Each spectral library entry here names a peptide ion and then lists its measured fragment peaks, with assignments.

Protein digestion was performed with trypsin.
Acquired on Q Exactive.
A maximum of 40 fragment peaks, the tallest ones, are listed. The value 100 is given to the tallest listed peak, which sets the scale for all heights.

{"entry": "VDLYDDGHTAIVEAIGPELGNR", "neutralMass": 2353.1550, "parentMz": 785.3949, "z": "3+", "peaks": [[155.0802, 8, "internal-GP"], [157.1322, 6], [173.0909, 7, "internal-TA"], [175.1175, 13, "y1"], [201.0854, 11, "internal-EA"], [201.1219, 8, "internal-DL-CO"], [215.1012, 13, "b2"], [229.1168, 13, "internal-DL"], [260.1945, 7], [270.1066, 8], [300.1530, 11, "internal-VEA"], [328.1838, 9, "b3"], [346.1797, 15, "y3"], [459.2656, 25, "y4"], [588.3042, 8, "y5"], [665.3425, 7], [685.3559, 58, "y6"], [742.3796, 100, "y7"], [822.4089, 6], [855.4655, 26, "y8"], [926.5129, 11], [927.5040, 6], [969.4661, 7], [988.4186, 10], [1010.4899, 6], [1016.4266, 6, "b9"], [1055.5378, 13, "y10"], [1069.4576, 8, "b10-H2O"], [1087.4598, 15, "b10"], [1111.5251, 10], [1155.5614, 8], [1198.5493, 9], [1200.5459, 27, "b11"], [1223.5698, 6], [1271.5697, 8], [1299.6078, 7, "b12"], [1311.6373, 7], [1428.6566, 7, "b13"], [1499.6737, 13, "b14"], [1500.6954, 14]]}
Reliability: firm, 99%

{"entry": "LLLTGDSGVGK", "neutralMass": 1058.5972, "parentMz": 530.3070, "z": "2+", "peaks": [[157.1330, 5], [175.1186, 12], [183.1117, 5], [185.1642, 19], [187.1430, 7, "internal-LT-CO"], [199.1067, 8], [199.1796, 100, "a2"], [201.1227, 27], [204.1335, 15, "y2"], [213.1587, 6], [215.1383, 10, "internal-LT"], [217.0807, 5], [227.1012, 6], [227.1743, 68, "b2"], [229.1168, 14], [248.1592, 7], [256.1277, 7], [278.1518, 6], [303.2021, 8, "y3"], [356.1427, 8], [360.2242, 8, "y4"], [376.1808, 6], [423.2138, 8], [447.2544, 18, "y5"], [489.2696, 5], [517.2215, 6], [602.3358, 6], [612.2990, 5], [619.3028, 34, "y7"], [692.3238, 7], [720.3492, 58, "y8"], [730.3817, 14], [733.3860, 6], [748.3674, 7], [815.4183, 7, "y9-H2O"], [829.4518, 5], [833.4337, 78, "y9"], [845.4231, 15], [946.5156, 18, "y10"], [948.4779, 12]]}
Reliability: firm, 99%

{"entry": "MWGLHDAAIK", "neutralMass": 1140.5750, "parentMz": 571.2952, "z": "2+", "peaks": [[159.0577, 22], [159.0907, 30, "immonium W"], [171.1481, 33], [173.1275, 23], [175.1180, 21], [178.0854, 11], [187.0855, 14], [197.1272, 12], [201.1221, 19], [215.1376, 12], [223.1064, 100], [245.1094, 15], [246.1799, 11], [251.1002, 15], [252.1075, 15], [253.0908, 15], [260.1950, 19, "y2"], [290.1307, 90, "a2"], [318.1251, 17, "b2"], [375.1457, 22, "b3"], [395.1647, 15, "internal-HDAA"], [402.2712, 17, "y4"], [494.2333, 17], [503.2794, 10], [508.2504, 13], [517.2938, 15, "y5"], [565.2695, 35], [654.3534, 25, "y6"], [659.3726, 17], [678.3502, 18], [690.3666, 17], [701.3866, 14], [814.4783, 11], [824.4576, 72, "y8"], [829.4673, 12], [882.3876, 18, "b8"], [890.4787, 25], [944.4940, 23], [1010.5372, 14, "y9"], [1030.5502, 15]]}
Reliability: firm, 99%

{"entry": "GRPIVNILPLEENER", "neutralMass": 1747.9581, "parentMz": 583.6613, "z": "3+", "peaks": [[173.1277, 7], [175.1180, 16, "y1"], [183.1116, 4], [183.1481, 15, "internal-PI-CO"], [200.1381, 4], [201.1220, 8], [211.1426, 9, "internal-PI"], [215.1371, 4], [229.1162, 4], [233.1637, 5], [235.1426, 29], [263.1372, 16], [288.2001, 6], [319.1907, 5, "b6++"], [326.1689, 4], [371.2268, 6], [375.7331, 4, "b7++"], [416.2832, 8], [418.2011, 5, "y3"], [424.2622, 6, "b4"], [443.7137, 5, "y7++"], [523.3320, 10, "b5"], [531.3083, 4], [547.2435, 8, "y4"], [609.3802, 3, "a6"], [637.3740, 50, "b6"], [676.2841, 16, "y5"], [709.8459, 4], [722.4624, 31, "a7"], [741.4454, 24], [750.4595, 38, "b7"], [757.3807, 6], [789.3694, 13, "y6"], [818.3884, 4], [835.5435, 8, "a8"], [863.5350, 12, "b8"], [869.3965, 4, "y7-NH3"], [886.4200, 100, "y7"], [904.5106, 14], [999.5056, 4, "y8"]]}
Reliability: firm, 99%